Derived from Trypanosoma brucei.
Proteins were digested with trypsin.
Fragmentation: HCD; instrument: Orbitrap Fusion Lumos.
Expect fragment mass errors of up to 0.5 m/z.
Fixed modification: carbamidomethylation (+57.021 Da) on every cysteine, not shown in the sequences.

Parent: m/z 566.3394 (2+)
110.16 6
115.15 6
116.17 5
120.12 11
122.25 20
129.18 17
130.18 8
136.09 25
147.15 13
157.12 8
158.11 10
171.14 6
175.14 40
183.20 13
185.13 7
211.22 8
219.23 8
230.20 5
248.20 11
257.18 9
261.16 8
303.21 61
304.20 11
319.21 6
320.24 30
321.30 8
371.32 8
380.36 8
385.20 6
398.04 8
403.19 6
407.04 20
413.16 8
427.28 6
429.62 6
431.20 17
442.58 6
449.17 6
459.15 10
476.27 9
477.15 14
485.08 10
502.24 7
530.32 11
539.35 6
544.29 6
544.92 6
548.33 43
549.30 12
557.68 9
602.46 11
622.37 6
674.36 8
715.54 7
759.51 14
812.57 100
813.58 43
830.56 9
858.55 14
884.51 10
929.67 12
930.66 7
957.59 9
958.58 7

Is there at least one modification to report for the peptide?
No, nothing to report.

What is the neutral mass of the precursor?
The neutral mass is 1130.664 Da, from (m/z − 1.00728) × 2.

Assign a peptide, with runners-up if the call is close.
YRPLTQVVR (0.99)

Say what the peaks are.
175.14,y1
602.46,y5
715.54,y6
812.57,y7
407.04,y7^2+
485.08,y8^2+
320.24,b2
530.32,b4
759.51,b6
858.55,b7
957.59,b8
157.12,y1-H2O
158.11,y1-NH3
257.18,y2-NH3
303.21,b2-NH3
830.56,a7
557.68,prec-H2O^2+
813.58,y7 13C
958.58,b8 13C

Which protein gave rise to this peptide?
Flagellar radial spoke component, putative (Tb11.02.2060, Q385W9), residues 333 to 341.